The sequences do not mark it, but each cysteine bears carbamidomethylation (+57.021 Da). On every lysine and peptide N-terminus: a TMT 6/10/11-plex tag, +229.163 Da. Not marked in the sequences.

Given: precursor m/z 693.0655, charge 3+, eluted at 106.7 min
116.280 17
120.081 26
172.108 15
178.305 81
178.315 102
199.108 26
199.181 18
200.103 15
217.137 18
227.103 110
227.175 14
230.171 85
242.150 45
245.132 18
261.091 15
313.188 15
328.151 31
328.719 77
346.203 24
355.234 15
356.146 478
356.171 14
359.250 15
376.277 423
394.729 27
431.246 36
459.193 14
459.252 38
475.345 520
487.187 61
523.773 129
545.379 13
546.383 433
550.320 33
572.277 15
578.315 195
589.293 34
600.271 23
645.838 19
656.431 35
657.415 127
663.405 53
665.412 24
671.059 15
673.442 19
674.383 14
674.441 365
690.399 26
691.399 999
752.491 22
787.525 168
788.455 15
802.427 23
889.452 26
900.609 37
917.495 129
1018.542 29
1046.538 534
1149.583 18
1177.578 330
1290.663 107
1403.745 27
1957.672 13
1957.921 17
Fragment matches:
376.277 y1 +K
475.345 y2 +V
546.383 y3 +A
674.441 y4 +Q
787.525 y5 +L
900.609 y6 +L
431.246 b2 +SN
578.315 b3 +F
691.399 b4 +L
788.455 b5 +P
917.495 b6 +E
1046.538 b7 +E
1177.578 b8 +M
1290.663 b9 +L
1403.745 b10 +L
359.250 y1-17
656.431 y4-18
657.415 y4-17
550.320 a3
663.405 a4
1018.542 a7
1149.583 a8
172.108 int QA-28
199.108 int PE-28
199.181 int LL-28
200.103 int QA
217.137 int ML-28
227.103 int PE
227.175 int LL
242.150 int LQ
245.132 int ML
261.091 int EM
313.188 int LQA
355.234 int LLQ
356.146 int PEE
487.187 int PEEM
600.271 int PEEML
120.081 F immonium
230.171 intact tag
Putative IDs:
1. SNFLPEEMLLQAVK [firm, 99%]
Chemical formula: C89[13C]8H159N19[15N]2O26S | Error: +2.5 ppm | Matched intensity: 87% | Bonds covered: 12 of 13 | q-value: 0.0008 | Termini: one end was not made by the enzyme

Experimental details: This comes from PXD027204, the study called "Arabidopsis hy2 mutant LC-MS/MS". The sample material stems from Arabidopsis thaliana. Conditions of this sample: strain: Col-4; material: seedlings; genotype: wild type; medium: half-strength Murashige and Skoog, 1% sucrose, agar; fraction: 5. Cleaved with trypsin. MS/MS on Orbitrap Fusion Lumos, fragmentation by HCD.